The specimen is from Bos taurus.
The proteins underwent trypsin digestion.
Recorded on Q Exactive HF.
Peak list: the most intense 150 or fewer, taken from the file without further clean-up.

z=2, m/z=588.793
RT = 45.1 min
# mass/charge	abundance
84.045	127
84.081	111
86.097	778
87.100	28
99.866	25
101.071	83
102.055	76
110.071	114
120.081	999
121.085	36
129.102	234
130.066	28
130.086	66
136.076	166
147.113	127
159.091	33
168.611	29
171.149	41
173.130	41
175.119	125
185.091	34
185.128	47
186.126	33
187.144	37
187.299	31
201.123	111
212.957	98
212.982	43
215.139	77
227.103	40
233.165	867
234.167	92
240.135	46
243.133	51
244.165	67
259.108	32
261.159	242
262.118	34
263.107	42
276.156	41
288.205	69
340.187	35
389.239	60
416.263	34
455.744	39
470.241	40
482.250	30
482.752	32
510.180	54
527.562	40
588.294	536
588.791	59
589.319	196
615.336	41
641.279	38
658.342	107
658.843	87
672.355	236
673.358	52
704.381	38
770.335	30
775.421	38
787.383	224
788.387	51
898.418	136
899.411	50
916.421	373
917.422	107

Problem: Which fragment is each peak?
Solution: 147.113 -> y1 | 276.156 -> y2 | 389.239 -> y3 | 615.336 -> y5 | 672.355 -> y6 | 787.383 -> y7 | 916.421 -> y8 | 261.159 -> b2 | 129.102 -> y1-H2O | 130.086 -> y1-NH3 | 898.418 -> y8-H2O | 770.335 -> b7-H2O | 233.165 -> a2 | 588.791 -> p^2 | 215.139 -> LE-CO internal | 227.103 -> PE internal | 243.133 -> LE internal | 340.187 -> PEL internal | 84.045 -> E-H2O immonium | 84.081 -> K-NH3 immonium | 86.097 -> L/I immonium | 102.055 -> E immonium | 120.081 -> F immonium | 87.100 -> L/I immonium+i | 121.085 -> F immonium+i | 234.167 -> a2+i | 673.358 -> y6+i | 788.387 -> y7+i | 917.422 -> y8+i

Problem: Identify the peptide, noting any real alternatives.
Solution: FLEDGPELEK
P(correct): 0.99

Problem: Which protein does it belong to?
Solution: Dipeptidyl peptidase 3 (DPP3, A0AAA9T7D8), residues 724 to 733.

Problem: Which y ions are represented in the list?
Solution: y1, y2, y3, y5, y6, y7 and y8.

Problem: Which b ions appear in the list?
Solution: b2.

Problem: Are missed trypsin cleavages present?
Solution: None were missed.